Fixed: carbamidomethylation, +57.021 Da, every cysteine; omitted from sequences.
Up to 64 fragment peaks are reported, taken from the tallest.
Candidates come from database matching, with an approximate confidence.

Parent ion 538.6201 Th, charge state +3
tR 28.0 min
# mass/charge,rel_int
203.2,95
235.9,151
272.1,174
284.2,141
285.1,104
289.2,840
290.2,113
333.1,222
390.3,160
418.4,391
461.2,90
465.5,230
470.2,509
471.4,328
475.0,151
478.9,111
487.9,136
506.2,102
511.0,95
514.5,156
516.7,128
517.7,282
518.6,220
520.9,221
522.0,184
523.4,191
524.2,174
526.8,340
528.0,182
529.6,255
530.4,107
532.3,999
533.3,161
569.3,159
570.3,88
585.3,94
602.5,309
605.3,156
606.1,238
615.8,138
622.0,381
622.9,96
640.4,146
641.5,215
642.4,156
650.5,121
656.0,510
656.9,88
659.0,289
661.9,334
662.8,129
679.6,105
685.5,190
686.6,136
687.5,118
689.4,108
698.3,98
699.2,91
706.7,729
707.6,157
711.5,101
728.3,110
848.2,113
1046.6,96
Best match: TTTTHFLTAAVHASR 0.99
PTMs: none
Theoretical neutral mass: 1612.8322 Da
Intensity explained: 26%
Bonds covered: 9 of 14
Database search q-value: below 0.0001
Protein: Lipid II isoglutaminyl synthase (glutamine-hydrolyzing) subunit MurT (murT, A0A9X5LV48)
Position in protein: 27-41
Taxon: Cutibacterium granulosum
Residues the ladder does not order: H5-F6, L7-T8, A13-R15
Assigned peaks:
333.1  y_3+
470.2  y_4+
235.9  y_4++
569.3  y_5+
640.4  y_6+
711.5  y_7+
605.3  y_11++
656.0  y_12++
706.7  y_13++
203.2  b_2+
689.4  b_6+
487.9  b_9++
523.4  b_10++
641.5  b_12++
478.9  b_9-H2O++

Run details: Sample origin: Cutibacterium granulosum DSM 20700. The proteins underwent trypsin digestion. The instrument in this experiment was Orbitrap Fusion Lumos; ions were fragmented by CID. Expect fragment mass errors of up to 0.5 m/z.